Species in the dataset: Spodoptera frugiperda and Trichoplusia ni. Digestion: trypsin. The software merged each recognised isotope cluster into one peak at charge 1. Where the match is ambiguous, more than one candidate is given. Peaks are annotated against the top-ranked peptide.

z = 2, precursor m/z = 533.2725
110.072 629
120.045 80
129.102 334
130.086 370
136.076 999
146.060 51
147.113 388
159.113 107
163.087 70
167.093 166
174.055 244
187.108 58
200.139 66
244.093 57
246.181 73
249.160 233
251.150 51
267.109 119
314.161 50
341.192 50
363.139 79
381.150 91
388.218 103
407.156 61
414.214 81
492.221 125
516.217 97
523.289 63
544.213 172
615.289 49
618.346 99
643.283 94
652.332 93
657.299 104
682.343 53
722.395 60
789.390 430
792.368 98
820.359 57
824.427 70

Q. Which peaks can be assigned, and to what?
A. 147.113 is y1+, 246.181 is y2+, 523.289 is y4+, 652.332 is y5+, 789.390 is y6+, 414.214 is b3+, 657.299 is b5+, 820.359 is b6+, 129.102 is y1-H2O+, 130.086 is y1-NH3+, 249.160 is a2+, 792.368 is a6+, 244.093 is internal-EN, 251.150 is internal-LH, 267.109 is internal-HE, 363.139 is internal-HEN-H2O, 381.150 is internal-HEN, 407.156 is internal-ENY, 544.213 is internal-HENY, 110.072 is Imm-H, 136.076 is Imm-Y

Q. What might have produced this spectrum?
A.
  YLHENYVK: confident

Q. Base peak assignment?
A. The signal at m/z 136.076 is annotated Imm-Y: the immonium ion of tyrosine.

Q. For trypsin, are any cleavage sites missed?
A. No site was missed.